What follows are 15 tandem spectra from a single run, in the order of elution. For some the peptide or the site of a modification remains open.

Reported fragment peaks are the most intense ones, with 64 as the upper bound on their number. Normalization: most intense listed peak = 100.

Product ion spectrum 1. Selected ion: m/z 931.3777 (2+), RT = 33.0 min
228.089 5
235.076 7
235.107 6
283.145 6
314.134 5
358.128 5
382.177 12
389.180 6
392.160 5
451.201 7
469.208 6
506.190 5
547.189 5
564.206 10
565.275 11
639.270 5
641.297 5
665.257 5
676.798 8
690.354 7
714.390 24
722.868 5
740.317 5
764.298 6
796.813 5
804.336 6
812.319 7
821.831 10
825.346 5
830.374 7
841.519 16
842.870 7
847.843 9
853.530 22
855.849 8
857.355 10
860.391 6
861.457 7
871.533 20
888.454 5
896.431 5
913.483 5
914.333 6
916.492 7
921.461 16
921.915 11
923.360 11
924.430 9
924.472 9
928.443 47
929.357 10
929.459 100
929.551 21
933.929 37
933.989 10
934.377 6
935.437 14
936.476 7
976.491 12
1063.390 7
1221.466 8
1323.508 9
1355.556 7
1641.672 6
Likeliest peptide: AYFSATSAHTC(+57.02)TGDGNAM, 0.99
What each peak is: 392.160 y4; 564.206 y6; 665.257 y7; 1063.390 y10; 1221.466 y12; 235.107 b2; 382.177 b3; 469.208 b4; 641.297 b6; 1355.556 b13; 764.298 b15 2+; 1641.672 b16; 547.189 y6-NH3; 451.201 b4-H2O; 812.319 b16-H2O 2+; 847.843 b17-H2O 2+

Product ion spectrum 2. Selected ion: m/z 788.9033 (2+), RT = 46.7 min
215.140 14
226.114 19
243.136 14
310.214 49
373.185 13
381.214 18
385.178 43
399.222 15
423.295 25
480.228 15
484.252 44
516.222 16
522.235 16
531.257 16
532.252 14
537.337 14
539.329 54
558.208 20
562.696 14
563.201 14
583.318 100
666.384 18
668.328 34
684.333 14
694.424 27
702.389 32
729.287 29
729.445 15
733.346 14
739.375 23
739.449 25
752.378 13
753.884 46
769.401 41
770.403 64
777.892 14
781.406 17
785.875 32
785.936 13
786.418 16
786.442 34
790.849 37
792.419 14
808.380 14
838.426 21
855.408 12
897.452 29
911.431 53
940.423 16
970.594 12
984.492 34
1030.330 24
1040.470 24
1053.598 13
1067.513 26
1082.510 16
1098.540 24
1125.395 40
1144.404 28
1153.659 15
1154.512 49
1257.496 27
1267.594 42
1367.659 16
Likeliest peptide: PLVLNEGDGAFYGPK, 0.85 or something else, 0.15
What each peak is: 739.375 y7; 911.431 y9; 1040.470 y10; 1154.512 y11; 1267.594 y12; 310.214 b3; 423.295 b4; 537.337 b5; 666.384 b6; 838.426 b8

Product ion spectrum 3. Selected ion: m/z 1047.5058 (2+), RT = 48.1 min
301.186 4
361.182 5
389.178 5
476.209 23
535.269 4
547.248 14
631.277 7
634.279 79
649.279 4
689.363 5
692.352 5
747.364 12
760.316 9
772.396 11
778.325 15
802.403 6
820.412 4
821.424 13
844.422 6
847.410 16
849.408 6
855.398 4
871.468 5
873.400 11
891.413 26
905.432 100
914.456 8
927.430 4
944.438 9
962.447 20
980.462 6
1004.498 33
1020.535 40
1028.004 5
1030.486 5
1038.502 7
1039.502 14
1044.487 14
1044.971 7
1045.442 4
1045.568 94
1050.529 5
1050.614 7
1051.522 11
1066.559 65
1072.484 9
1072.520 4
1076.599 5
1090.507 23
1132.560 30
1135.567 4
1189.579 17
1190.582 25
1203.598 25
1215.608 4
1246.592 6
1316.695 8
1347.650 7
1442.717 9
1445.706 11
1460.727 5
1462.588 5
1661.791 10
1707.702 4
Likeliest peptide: MISTSEEIAQVGTISAN(+0.98)GER, 0.98
What each peak is: 361.182 y3; 476.209 y4; 547.248 y5; 634.279 y6; 747.364 y7; 905.432 y9; 1004.498 y10; 1132.560 y11; 1203.598 y12; 1316.695 y13; 1445.706 y14; 1661.791 y16; 649.279 b6; 778.325 b7; 891.413 b8; 962.447 b9; 1090.507 b10; 1189.579 b11; 1246.592 b12; 1347.650 b13; 1460.727 b14; 631.277 b6-H2O; 760.316 b7-H2O; 873.400 b8-H2O; 944.438 b9-H2O; 1072.484 b10-H2O; 1442.717 b14-H2O; 1038.502 precursor-H2O 2+

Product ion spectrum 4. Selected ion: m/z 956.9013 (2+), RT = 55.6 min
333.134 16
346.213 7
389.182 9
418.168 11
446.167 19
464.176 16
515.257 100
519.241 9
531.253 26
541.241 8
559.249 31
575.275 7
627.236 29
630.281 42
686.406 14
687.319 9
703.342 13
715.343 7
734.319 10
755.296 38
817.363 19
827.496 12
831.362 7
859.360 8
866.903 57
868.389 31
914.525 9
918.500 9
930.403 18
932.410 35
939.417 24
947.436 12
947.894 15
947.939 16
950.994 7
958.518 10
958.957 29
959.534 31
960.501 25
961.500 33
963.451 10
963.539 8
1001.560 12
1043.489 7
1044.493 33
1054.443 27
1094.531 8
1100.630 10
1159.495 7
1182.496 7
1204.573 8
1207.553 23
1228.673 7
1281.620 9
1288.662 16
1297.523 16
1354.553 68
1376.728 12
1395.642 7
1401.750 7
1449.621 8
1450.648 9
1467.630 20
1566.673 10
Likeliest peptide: unassigned

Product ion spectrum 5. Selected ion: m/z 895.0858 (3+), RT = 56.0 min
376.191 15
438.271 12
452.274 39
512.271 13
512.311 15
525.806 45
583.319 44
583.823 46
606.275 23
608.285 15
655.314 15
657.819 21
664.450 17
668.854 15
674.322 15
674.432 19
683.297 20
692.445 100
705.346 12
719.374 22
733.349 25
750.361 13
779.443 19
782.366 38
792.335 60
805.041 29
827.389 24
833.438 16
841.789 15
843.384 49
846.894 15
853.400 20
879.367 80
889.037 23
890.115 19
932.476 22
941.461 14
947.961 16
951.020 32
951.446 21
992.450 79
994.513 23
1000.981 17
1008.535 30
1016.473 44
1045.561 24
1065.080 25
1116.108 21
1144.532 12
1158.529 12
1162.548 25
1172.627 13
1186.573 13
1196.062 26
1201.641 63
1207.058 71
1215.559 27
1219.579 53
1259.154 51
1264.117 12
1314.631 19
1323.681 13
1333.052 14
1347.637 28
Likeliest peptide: not identified

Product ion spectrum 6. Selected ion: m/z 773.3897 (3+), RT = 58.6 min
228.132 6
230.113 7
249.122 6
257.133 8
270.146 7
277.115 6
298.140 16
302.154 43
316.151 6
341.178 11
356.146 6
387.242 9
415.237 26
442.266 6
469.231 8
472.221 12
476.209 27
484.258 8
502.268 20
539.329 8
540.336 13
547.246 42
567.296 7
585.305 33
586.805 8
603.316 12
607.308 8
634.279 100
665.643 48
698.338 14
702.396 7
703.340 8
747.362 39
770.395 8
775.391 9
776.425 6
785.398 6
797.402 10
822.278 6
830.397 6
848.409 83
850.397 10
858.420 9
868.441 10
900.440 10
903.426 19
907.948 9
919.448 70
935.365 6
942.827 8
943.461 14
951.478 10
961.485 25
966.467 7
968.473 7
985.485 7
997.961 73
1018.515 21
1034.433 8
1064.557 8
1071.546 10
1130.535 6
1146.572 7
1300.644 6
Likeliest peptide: AVMISTPEEITQVATISAN(+0.98)GER, 0.95
What each peak is: 476.209 y4; 547.246 y5; 634.279 y6; 747.362 y7; 848.409 y8; 919.448 y9; 1018.515 y10; 1146.572 y11; 858.420 y16 2+; 302.154 b3; 415.237 b4; 502.268 b5; 603.316 b6; 1071.546 b10; 1300.644 b12; 830.397 y8-H2O; 900.440 y17-NH3 2+; 943.461 y18-H2O 2+; 484.258 b5-H2O; 585.305 b6-H2O; 387.242 a4; 228.132 int(QV); 230.113 int(TQ); 356.146 int(PEE); 442.266 int(ITQV); 469.231 int(PEEI); 698.338 int(PEEITQ)

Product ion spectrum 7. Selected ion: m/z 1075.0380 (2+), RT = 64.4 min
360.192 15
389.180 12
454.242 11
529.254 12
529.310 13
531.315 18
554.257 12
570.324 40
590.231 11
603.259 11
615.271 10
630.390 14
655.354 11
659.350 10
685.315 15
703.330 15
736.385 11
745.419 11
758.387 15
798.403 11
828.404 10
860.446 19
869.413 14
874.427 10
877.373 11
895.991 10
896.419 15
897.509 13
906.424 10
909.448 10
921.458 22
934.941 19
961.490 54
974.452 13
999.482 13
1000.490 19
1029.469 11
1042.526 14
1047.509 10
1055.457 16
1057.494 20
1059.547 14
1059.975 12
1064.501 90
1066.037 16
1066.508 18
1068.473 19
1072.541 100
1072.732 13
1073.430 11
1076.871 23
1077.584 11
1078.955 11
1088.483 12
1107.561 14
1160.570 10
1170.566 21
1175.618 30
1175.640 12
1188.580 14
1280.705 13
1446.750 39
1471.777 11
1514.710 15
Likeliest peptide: M(+15.99)LVDDIGDVTITN(+0.98)DGATILR, 0.90
What each peak is: 630.390 y6; 745.419 y7; 860.446 y8; 961.490 y9; 1175.618 y11; 1446.750 y14; 360.192 b3; 703.330 b6; 974.452 b9; 1188.580 b11; 685.315 b6-H2O; 1057.494 b10-H2O; 1170.566 b11-H2O; 1066.037 precursor-H2O 2+; 1066.508 precursor-NH3 2+

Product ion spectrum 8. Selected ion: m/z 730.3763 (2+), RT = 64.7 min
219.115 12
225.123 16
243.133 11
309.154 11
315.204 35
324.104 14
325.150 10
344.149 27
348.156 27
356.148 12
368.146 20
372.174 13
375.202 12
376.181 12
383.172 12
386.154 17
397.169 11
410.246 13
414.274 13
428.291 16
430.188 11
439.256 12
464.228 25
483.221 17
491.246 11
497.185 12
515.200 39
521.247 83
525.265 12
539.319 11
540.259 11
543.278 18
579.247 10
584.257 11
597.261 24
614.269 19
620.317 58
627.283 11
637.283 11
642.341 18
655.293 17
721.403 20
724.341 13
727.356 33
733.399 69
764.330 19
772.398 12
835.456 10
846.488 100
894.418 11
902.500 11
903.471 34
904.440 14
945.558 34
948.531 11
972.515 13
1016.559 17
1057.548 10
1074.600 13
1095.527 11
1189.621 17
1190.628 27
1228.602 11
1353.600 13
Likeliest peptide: (+42.01)-EVDEVLLVGGMTR, 0.90
What each peak is: 464.228 y4; 521.247 y5; 620.317 y6; 733.399 y7; 846.488 y8; 945.558 y9; 1074.600 y10; 1189.621 y11; 386.154 b3; 515.200 b4; 614.269 b5; 727.356 b6; 368.146 b3-H2O; 497.185 b4-H2O; 243.133 a2

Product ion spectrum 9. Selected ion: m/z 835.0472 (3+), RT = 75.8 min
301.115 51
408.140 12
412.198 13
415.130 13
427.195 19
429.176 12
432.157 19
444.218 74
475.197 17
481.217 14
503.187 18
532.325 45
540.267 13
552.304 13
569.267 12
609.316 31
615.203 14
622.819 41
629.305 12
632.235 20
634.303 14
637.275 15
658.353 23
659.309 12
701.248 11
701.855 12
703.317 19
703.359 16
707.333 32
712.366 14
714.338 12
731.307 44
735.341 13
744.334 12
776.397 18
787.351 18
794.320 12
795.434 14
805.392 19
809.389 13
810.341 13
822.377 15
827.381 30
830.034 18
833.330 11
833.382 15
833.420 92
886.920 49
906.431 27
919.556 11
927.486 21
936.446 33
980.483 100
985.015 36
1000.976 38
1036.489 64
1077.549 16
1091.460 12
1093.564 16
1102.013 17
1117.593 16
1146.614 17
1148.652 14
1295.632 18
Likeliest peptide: GNEMAEVLMDFPQLTM(+15.99)TLPDGR, carrying a sodium ion in place of a proton (+21.982 Da) at an undetermined site, 0.40 or something else, 0.60
What each peak is: 444.218 y4; 658.353 y6; 805.392 y7; 906.431 y8; 622.819 y11 2+; 886.920 y15 2+; 936.446 y16 2+; 1000.976 y17 2+; 1036.489 y18 2+; 1102.013 y19 2+; 301.115 b3; 432.157 b4; 503.187 b5; 632.235 b6; 731.307 b7; 427.195 y4-NH3; 415.130 b4-NH3; 615.203 b6-NH3; 475.197 a5

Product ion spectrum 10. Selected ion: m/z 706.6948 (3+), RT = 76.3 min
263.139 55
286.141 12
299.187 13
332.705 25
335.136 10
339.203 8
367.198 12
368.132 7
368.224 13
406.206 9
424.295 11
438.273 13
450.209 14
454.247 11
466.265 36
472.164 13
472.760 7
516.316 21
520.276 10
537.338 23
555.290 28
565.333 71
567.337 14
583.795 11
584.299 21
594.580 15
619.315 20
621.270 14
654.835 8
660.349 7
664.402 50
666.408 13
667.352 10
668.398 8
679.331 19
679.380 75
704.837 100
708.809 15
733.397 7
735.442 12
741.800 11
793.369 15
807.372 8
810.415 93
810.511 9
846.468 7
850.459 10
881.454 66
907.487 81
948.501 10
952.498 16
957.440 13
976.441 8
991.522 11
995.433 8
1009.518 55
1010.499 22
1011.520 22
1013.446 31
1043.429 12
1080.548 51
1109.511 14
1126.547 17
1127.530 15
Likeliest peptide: (+26.02)-VSGPVVVADGMAGAAMYELVR, 0.75 or something else, 0.25
What each peak is: 516.316 y4; 679.380 y5; 810.415 y6; 881.454 y7; 952.498 y8; 1009.518 y9; 1080.548 y10; 367.198 b4; 466.265 b5; 565.333 b6; 664.402 b7; 735.442 b8; 850.459 b9; 907.487 b10; 339.203 a4; 438.273 a5; 537.338 a6; 286.141 int(VAD)

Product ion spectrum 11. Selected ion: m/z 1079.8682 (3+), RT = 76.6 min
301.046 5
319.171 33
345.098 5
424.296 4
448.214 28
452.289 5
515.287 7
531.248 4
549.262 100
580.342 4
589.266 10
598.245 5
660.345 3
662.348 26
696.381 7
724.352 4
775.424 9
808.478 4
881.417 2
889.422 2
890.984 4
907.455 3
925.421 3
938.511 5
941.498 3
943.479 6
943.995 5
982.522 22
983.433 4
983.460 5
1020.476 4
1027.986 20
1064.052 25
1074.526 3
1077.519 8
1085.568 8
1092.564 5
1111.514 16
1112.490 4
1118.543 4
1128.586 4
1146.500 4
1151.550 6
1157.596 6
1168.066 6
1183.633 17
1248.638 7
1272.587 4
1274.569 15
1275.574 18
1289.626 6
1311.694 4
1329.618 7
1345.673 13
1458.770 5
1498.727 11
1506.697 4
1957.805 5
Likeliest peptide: AGLPLQDLEFVQFHPTGIYGAGC(+47.98)LITEGSR, 0.85 or something else, 0.15
What each peak is: 319.171 y3; 448.214 y4; 549.262 y5; 662.348 y6; 775.424 y7; 983.433 y9; 1111.514 y11; 1274.569 y12; 1027.986 y19 2+; 1077.519 y20 2+; 1329.618 y24 2+; 1498.727 y27 2+; 452.289 b5; 580.342 b6; 1183.633 b11; 1311.694 b12; 1458.770 b13; 982.522 b18 2+; 1064.052 b19 2+; 1092.564 b20 2+; 531.248 y5-H2O; 881.417 y17-H2O 2+; 1275.574 y12 isotope

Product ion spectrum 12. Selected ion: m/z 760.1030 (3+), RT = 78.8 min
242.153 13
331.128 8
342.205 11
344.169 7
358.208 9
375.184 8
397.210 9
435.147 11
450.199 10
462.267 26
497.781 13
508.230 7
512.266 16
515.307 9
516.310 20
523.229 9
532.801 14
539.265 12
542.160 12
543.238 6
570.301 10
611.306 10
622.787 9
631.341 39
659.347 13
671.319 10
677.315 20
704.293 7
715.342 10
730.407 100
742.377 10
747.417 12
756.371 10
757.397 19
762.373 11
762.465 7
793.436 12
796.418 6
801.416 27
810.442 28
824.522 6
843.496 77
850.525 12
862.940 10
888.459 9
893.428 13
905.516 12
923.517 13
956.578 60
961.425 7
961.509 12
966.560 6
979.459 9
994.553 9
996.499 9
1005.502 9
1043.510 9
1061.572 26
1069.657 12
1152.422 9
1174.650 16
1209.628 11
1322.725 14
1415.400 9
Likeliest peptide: QLIN(+0.98)SGPVIASQLLLVDEVIR, 0.75 or Q(+0.98)LINSGPVIASQLLLVDEVIR, 0.15
What each peak is (best match): 516.310 y4; 631.341 y5; 730.407 y6; 843.496 y7; 956.578 y8; 1069.657 y9; 242.153 b2; 810.442 b8; 923.517 b9; 994.553 b10; 1209.628 b12; 1322.725 b13; 905.516 b9-H2O; 966.560 a10

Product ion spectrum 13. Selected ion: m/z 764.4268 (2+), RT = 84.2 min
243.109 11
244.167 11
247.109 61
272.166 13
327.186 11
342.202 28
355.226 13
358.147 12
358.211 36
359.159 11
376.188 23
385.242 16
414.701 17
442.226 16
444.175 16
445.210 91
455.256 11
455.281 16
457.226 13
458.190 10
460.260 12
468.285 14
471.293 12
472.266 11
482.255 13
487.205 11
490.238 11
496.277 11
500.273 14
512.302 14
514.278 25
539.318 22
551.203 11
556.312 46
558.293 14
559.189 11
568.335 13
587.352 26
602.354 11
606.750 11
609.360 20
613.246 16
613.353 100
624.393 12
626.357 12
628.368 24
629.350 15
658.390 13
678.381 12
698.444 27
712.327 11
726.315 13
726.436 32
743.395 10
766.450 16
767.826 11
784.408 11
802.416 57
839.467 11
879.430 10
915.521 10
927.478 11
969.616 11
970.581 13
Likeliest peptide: LVEITGIPFLPTPM, 0.99
What each peak is: 247.109 y2; 445.210 y4; 558.293 y5; 802.416 y7; 342.202 b3; 455.281 b4; 613.353 b6; 726.436 b7; 784.408 y7-H2O; 698.444 a7; 358.211 int(IPF); 385.242 int(ITGI); 471.293 int(IPFL); 556.312 int(PFLPT)

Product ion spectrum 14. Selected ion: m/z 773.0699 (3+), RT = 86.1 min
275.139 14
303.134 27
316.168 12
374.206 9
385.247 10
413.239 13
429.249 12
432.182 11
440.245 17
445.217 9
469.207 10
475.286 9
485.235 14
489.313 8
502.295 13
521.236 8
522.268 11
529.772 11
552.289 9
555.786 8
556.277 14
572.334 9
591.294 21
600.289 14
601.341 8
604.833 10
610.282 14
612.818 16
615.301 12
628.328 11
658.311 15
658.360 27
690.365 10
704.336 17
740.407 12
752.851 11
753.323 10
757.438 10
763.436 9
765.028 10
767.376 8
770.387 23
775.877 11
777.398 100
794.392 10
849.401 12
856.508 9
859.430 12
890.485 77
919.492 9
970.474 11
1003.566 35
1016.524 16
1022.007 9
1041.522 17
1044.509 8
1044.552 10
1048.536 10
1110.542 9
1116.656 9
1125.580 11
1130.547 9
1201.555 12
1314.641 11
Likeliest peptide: IN(+0.98)AINAATEAAC(+57.02)LILSVDETVK, 0.80 or INAIN(+0.98)AATEAAC(+57.02)LILSVDETVK, 0.05 or something else, 0.15
What each peak is (best match): 591.294 y5; 690.365 y6; 777.398 y7; 890.485 y8; 1003.566 y9; 502.295 y9 2+; 1116.656 y10; 413.239 b4; 970.474 b10; 1041.522 b11; 1201.555 b12; 1314.641 b13; 385.247 a4

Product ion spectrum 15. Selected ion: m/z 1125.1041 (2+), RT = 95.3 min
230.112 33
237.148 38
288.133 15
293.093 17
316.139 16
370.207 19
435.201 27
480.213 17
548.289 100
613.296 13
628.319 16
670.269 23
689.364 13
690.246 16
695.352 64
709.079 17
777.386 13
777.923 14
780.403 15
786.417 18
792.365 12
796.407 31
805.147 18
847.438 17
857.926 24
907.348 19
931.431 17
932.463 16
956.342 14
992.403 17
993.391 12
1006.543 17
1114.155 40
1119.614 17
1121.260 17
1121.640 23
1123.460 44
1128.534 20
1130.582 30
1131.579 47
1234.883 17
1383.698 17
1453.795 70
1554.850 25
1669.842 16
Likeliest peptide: (+26.02)-NFFLFTPLLPSVTNGTVEAR, 0.40 or something else, 0.60
What each peak is: 847.438 y8; 1130.582 y11; 1453.795 y14; 1554.850 y15; 777.923 y15 2+; 288.133 b2; 435.201 b3; 548.289 b4; 695.352 b5; 796.407 b6; 1006.543 b8; 1119.614 b9

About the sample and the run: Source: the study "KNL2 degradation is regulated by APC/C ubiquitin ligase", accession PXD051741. The biological material was derived from Arabidopsis thaliana. The study asks how the kinetochore protein KNL2 is degraded in Arabidopsis and tests the role of the APC/C ubiquitin ligase. Tagged KNL2 was affinity-purified from Arabidopsis suspension cells, and the co-purified proteins were identified by gel-based LC-MS/MS to find interaction partners, including ubiquitin-pathway proteins. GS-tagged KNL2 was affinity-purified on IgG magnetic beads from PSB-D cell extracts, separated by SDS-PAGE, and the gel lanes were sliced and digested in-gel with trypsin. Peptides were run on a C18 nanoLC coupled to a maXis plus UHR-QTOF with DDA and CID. Enzyme used for proteolysis: trypsin. Instrument of acquisition: maXis.